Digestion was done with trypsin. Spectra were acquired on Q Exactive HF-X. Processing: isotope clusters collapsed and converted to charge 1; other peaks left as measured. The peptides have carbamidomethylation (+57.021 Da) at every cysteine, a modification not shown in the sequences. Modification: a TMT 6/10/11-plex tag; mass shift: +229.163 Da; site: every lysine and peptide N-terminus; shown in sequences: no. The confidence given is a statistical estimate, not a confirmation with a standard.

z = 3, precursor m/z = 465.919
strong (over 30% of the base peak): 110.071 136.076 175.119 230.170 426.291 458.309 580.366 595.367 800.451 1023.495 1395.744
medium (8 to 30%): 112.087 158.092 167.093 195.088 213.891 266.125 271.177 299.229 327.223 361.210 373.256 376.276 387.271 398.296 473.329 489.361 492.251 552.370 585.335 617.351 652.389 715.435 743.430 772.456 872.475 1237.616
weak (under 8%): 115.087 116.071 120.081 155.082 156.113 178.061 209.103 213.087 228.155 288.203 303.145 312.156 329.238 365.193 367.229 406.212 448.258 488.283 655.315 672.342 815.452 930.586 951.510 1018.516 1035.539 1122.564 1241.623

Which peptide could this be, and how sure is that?
MMYRPDVVR, almost certain, 99%

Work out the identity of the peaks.
y1 +R at 175.119 | y3 +VV at 373.256 | y4 +D at 488.283 | y5 +P at 585.335 | y8 +MYR at 1035.539 | b1 +M at 361.210 | b2 +M at 492.251 | b3 +Y at 655.315 | b4++ +R at 406.212 | b6 +PD at 1023.495 | b7 +V at 1122.564 | y1-NH3 at 158.092 | y8-NH3 at 1018.516 | p at 1395.744 | internal PDV at 312.156 | R-NH3 immonium at 112.087 | Y immonium at 136.076 | intact tag at 230.170